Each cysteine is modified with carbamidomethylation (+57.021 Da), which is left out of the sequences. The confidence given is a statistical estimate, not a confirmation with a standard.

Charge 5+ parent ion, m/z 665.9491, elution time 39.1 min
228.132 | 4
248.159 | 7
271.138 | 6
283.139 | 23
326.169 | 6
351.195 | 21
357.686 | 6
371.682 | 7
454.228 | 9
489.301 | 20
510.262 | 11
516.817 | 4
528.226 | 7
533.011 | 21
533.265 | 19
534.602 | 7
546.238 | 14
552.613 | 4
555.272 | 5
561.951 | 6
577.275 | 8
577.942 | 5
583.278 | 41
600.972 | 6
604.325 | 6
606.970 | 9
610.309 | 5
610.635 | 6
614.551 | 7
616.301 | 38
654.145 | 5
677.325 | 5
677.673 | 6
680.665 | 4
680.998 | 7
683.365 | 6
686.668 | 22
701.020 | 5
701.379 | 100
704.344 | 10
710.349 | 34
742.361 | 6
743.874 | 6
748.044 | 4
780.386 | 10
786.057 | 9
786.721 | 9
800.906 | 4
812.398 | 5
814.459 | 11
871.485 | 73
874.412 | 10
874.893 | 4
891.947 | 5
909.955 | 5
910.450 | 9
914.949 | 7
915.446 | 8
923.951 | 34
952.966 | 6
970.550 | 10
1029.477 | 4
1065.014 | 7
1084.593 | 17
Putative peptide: HSPSHPVGPKPHLDNM[Oxidation]VPNALNVGLPDLQTK
ID confidence: 0.99
Precursor mass error: +1.6 ppm
Matched intensity: 74%
Bond coverage: 16 of 30
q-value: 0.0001
Source protein: Trinucleotide repeat-containing gene 6B protein (TNRC6B, Q9UPQ9)
Protein's organism: Homo sapiens
Observed mass: 3324.709 Da
Ions assigned: 228.132 (int LN), 248.159 (y2), 271.138 (int NVG), 283.139 (int PNA), 326.169 (int LPD), 351.195 (y6 2+), 371.682 (b7 2+), 454.228 (int PDLQ), 489.301 (y4), 510.262 (int PNALN), 528.226 (b5-H2O), 546.238 (b5), 555.272 (int PDLQT), 583.278 (b16 3+), 604.325 (y5), 616.301 (b17 3+), 683.365 (y6-H2O), 686.668 (b19 3+), 701.379 (y6), 710.349 (b20 3+), 742.361 (b7), 743.874 (b14 2+), 748.044 (b21 3+), 786.057 (b22 3+), 800.906 (b15 2+), 814.459 (y7), 871.485 (y8), 874.412 (b16 2+), 914.949 (b17-H2O 2+), 915.446 (b17-NH3 2+), 923.951 (b17 2+), 970.550 (y9), 1065.014 (b20 2+), 1084.593 (y10)

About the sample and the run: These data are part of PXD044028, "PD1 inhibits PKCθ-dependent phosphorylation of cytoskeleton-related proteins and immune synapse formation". This sample is of Homo sapiens origin. Sample details: material: primary CD4 T cells; extract: anti-PKCθ immunoprecipitation. Enzymatic digestion was performed using trypsin.